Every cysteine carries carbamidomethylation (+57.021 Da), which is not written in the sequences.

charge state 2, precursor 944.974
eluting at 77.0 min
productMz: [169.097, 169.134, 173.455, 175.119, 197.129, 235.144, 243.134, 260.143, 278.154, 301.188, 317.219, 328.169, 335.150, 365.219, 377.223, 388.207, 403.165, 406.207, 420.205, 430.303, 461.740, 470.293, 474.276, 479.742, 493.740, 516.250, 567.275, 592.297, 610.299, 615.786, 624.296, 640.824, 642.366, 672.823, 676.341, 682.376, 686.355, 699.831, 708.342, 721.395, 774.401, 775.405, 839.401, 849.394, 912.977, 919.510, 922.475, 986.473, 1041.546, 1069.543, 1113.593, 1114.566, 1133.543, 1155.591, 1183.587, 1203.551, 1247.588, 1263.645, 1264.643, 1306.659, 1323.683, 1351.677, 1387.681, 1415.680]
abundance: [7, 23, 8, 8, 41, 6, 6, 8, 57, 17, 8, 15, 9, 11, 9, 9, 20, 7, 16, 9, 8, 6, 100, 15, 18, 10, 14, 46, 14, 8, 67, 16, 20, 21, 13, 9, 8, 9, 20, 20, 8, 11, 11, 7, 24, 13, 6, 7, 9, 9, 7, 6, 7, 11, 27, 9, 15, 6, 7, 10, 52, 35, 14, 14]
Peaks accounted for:
278.15: y2 +MK
377.22: y3 +V
474.28: y4 +P
642.37: y6 +PA
839.40: b7
986.47: b8 +F
493.74: b8(2+)
1133.54: b9 +F
567.28: b9(2+)
1247.59: b10 +N
624.30: b10(2+)
672.82: b11(2+) +P
1415.68: b12 +A
708.34: b12(2+)
260.14: y2-H2O
775.41: b7-CH4SO
922.48: b8-CH4SO
1069.54: b9-CH4SO
1183.59: b10-CH4SO
615.79: b10-NH3(2+)
1351.68: b12-CH4SO
699.83: b12-NH3(2+)
1387.68: a12
912.98: p-CH4SO(2+)
328.17: int PVM
365.22: int PAPV
Best match: RPMIGM[+15.9949]HFFNPAPVMK, probability 0.70; or RPM[+15.9949]IGMHFFNPAPVMK, probability 0.30
Same sequence; the site is what is uncertain.
From protein: 3-hydroxyacyl-CoA dehydrogenase, NAD binding domain protein (hbd, D5RAC0)
Taxon: Fusobacterium nucleatum

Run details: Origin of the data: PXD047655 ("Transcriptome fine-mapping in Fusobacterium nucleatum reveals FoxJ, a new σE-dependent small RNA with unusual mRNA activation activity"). Taxon: Fusobacterium nucleatum subsp. nucleatum ATCC 23726. The sample: strain: ATCC 23726; material: cells; genome: NZ_CP028109.1. Proteolysis: trypsin. The mass spectrometer used was Orbitrap Fusion, with HCD as the fragmentation method.